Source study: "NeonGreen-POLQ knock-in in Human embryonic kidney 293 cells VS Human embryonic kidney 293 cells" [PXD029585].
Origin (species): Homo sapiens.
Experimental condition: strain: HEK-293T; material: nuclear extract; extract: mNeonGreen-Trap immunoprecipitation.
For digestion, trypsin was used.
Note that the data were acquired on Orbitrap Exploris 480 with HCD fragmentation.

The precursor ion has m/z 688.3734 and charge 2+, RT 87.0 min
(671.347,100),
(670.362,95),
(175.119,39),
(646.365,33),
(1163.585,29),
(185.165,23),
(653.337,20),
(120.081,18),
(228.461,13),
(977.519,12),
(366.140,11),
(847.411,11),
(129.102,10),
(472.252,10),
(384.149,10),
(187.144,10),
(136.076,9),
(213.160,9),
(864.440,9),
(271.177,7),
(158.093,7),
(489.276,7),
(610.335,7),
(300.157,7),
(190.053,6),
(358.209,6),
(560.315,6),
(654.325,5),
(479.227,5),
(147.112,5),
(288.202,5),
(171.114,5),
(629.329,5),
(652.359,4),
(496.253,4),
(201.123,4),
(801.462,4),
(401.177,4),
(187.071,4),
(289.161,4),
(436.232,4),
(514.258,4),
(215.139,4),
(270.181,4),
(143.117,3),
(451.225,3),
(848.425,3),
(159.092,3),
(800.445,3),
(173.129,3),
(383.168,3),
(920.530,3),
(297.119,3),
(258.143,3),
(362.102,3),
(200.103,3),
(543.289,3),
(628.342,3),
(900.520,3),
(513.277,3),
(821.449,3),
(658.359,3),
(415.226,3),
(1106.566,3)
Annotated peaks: 175.12 (y1); 289.16 (y3); 436.23 (y4); 646.37 (y6); 864.44 (y7); 977.52 (y8); 1106.57 (y9); 1163.59 (y10); 213.16 (b2); 270.18 (b3); 158.09 (y1-NH3); 847.41 (y7-NH3); 185.17 (a2); 300.16 (int. LGE); 120.08 (F immonium); 159.09 (W immonium)
Putative peptide: VLGELW(diox)PLFGGR - probable, 90%
Modifications: dioxidation on W6 | Elemental formula: C65H98N16O17 | Theoretical neutral mass: 1374.7296 Da | Explained intensity: 32% | Bonds covered: 8 of 11 | Observed mass: 1374.732 Da | Order not shown by the fragments: V1-L2, P7-L8